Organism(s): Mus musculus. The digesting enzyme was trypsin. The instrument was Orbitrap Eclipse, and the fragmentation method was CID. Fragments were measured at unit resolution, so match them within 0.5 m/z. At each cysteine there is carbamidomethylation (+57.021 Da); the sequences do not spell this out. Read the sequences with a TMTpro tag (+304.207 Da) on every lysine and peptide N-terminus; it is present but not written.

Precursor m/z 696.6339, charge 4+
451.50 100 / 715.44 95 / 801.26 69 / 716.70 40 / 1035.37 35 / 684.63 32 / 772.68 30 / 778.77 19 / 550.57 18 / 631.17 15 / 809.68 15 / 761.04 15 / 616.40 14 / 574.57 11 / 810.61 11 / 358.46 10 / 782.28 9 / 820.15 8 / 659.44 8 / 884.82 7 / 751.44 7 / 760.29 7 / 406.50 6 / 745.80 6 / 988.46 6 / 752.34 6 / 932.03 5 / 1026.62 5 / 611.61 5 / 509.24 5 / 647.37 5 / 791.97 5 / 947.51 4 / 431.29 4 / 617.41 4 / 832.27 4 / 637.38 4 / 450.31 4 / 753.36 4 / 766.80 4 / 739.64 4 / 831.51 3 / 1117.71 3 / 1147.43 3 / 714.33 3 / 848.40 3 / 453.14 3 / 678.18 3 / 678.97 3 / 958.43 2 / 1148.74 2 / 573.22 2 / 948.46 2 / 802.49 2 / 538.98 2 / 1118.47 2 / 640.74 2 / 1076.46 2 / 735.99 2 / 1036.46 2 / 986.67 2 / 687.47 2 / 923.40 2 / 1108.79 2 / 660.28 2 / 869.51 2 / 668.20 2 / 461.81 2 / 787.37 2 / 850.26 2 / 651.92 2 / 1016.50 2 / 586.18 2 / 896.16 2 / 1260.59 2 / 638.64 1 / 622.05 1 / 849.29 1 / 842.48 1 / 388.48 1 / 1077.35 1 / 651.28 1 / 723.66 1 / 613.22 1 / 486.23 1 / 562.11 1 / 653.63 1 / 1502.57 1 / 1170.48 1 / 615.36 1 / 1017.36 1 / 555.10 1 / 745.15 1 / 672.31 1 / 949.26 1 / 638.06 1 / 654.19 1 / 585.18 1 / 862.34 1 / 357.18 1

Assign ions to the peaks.
358.46  b4(2+)
406.50  b1
451.50  y1
550.57  y2
611.61  y9(2+)
616.40  b3
617.41  b3 M+1
715.44  b4
716.70  b11-18(2+)
782.28  b12(2+)
809.68  y5
820.15  y13(2+)
884.82  y14(2+)
958.43  y15(2+)
1035.37  y17(2+)

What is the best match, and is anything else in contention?
- TPLVPGFECSGIVEALGDSVK (confidence 0.99)